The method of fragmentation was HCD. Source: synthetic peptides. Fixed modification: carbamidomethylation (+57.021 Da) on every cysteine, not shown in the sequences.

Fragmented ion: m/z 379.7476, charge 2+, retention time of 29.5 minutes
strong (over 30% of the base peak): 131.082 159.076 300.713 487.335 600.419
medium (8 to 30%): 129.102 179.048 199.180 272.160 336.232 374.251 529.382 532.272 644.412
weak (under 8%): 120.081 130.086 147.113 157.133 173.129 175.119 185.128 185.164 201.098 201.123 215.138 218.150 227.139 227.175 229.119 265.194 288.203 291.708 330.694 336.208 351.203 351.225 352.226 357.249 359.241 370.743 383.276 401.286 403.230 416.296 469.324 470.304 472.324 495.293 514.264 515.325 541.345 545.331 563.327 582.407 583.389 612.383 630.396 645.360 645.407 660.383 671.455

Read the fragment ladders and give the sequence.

From precursor m/z 379.7476 and charge 2+, the neutral mass comes to 757.481 Da.

The y series goes from the C-terminus, and its starting value is water plus a proton (19.018):
y1 147.113: +128.095 = K
y2 218.150: +71.037 = A
y3 374.251: +156.101 = R
y4 487.335: +113.084 = L/I
y5 600.419: +113.084 = L/I
y6 671.455: +71.036 = A
Last y ion to MH+: 87.03 = S

In the b series, reading runs from the N-terminus and begins at a proton (1.007):
b2 159.076: +158.069 = a gap (could be A + S, or G + T, in either order)
b3 272.160: +113.084 = L/I
b5 541.345: +269.185 = a gap (could be L/I + R, in either order)
b6 612.383: +71.038 = A
From the final b ion to the full peptide (MH+, water subtracted): 128.09 = K

Peptide: SALLRAK | calculated mass: 757.481 Da. The steps do not tell L from I, so the letters chosen there are not shown by the ladders.

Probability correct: 0.99
Labelled peaks: 129.102 is y1-18; 130.086 is y1-17; 131.082 is a2; 147.113 is y1; 157.133 is internal-AL-28; 159.076 is b2; 185.128 is internal-AL; 199.180 is internal-LL-28; 201.123 is y2-17; 218.150 is y2; 227.175 is internal-LL; 272.160 is b3; 300.713 is y5(2+); 336.232 is y6(2+); 370.743 is p-18(2+); 374.251 is y3; 383.276 is internal-LLR; 469.324 is y4-18; 470.304 is y4-17; 487.335 is y4; 541.345 is b5; 583.389 is y5-17; 600.419 is y5; 612.383 is b6; 671.455 is y6